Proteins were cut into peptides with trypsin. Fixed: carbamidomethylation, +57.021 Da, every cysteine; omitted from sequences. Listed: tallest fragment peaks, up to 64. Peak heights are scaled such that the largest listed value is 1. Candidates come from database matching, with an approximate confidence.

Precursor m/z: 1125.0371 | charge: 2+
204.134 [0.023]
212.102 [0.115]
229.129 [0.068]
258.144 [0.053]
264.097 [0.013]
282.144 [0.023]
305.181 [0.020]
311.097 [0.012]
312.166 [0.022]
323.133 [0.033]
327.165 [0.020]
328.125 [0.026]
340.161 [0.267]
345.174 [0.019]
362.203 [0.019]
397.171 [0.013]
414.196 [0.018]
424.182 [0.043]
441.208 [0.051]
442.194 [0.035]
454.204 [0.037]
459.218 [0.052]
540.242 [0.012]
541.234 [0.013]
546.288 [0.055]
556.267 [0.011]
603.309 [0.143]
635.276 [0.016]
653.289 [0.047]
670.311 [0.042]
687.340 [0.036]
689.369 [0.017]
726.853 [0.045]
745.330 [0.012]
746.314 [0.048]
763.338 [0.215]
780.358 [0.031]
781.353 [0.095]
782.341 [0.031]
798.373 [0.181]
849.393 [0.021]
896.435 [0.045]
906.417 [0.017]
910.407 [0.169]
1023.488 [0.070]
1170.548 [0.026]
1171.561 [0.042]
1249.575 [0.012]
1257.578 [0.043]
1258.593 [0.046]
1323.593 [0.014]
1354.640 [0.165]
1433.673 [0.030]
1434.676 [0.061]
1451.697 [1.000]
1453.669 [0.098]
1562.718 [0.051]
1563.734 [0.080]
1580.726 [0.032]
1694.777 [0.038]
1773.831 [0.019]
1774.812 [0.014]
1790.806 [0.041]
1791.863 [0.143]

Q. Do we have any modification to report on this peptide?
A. Nope.

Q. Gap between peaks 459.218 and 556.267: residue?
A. Observed difference: 97.049. Matching residue: proline (P). Residue mass: 97.053.

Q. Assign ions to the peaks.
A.
204.134,y(2) +GK
305.181,y(3) +T
362.203,y(4) +G
546.288,y(6) +PS
603.309,y(7) +G
763.338,y(8) +C
910.407,y(9) +F
1023.488,y(10) +L
1170.548,y(11) +F
1257.578,y(12) +S
1354.640,y(13) +P
1451.697,y(14) +P
258.144,b(3) +SGL
345.174,b(4) +S
459.218,b(5) +N
556.267,b(6) +P
670.311,b(7) +N
798.373,b(8) +Q
745.330,y(8)-H2O
746.314,y(8)-NH3
1433.673,y(14)-H2O
1434.676,y(14)-NH3
1562.718,y(15)-NH3
1773.831,y(17)-NH3
327.165,b(4)-H2O
441.208,b(5)-H2O
442.194,b(5)-NH3
653.289,b(7)-NH3
780.358,b(8)-H2O
781.353,b(8)-NH3
212.102,internal NP
282.144,internal PPS
340.161,internal PNQ
454.204,internal NPNQ
1563.734,y(15)-NH3 M+1

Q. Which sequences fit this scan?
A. SGLSNPNQPPSFLFCGPSGTGK
Match probability: 99%
Could also be: -

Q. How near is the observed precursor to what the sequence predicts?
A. Calculated m/z 1125.0364 implies an error of +0.6 ppm.

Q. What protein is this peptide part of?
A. Clp R domain-containing protein (SMACR_08097, A0A8S8ZQW4), residues 620 to 641.

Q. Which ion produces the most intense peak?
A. Ion: y(14). m/z: 1451.697. Corresponds to the last 14 residues (PPSFLFCGPSGTGK), charge 1+.